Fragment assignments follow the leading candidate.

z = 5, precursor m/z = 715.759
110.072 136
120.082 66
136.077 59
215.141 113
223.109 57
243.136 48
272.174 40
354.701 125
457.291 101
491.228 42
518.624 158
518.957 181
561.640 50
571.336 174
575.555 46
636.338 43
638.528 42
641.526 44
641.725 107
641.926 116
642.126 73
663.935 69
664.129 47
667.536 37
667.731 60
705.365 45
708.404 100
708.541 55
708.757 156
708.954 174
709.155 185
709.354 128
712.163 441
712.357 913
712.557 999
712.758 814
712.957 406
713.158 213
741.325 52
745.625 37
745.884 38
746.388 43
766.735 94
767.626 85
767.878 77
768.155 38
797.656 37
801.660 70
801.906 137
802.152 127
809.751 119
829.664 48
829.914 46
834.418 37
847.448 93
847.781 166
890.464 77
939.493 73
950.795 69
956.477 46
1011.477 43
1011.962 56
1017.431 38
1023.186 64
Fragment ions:
272.174 → y2
457.291 → y4
571.336 → y5
708.404 → y6
354.701 → y6++
518.624 → y12+++
561.640 → y13+++
766.735 → y19+++
809.751 → y20+++
847.448 → y21+++
890.464 → y22+++
939.493 → y23+++
641.526 → y26^5
243.136 → b2
1011.477 → b17++
956.477 → b23+++
491.228 → b4-H2O
741.325 → b6-H2O
1017.431 → b8-H2O
215.141 → a2
712.163 → p-H2O^5
712.357 → p-NH3^5
110.072 → imm. H
120.082 → imm. F
136.077 → imm. Y
518.957 → y12+++ 13C
641.725 → y26^5 13C
641.926 → y26^5 13C2
642.126 → y26^5 13C3
712.557 → p-NH3^5 13C
712.758 → p-NH3^5 13C2
712.957 → p-NH3^5 13C3
847.781 → y21+++ 13C
Possible identities:
1. ELEHSYFELESSGLRDEIRYHYIHNGKPR [probable]
Modifications: none; Chemical formula: C159H236N46O49; Calculated mass: 3573.7389 Da; Intensity explained: 72%; Source protein: Protein kinase C-binding protein NELL1 (NELL1, Q92832); Protein positions: 108-136; Stretches of unproven order: E1-L2, H4-Y6, S11-D16, I18-I23, G26-K27, P28-R29

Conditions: Material from Homo sapiens was analysed. For digestion, trypsin was used. The fragments were produced by HCD.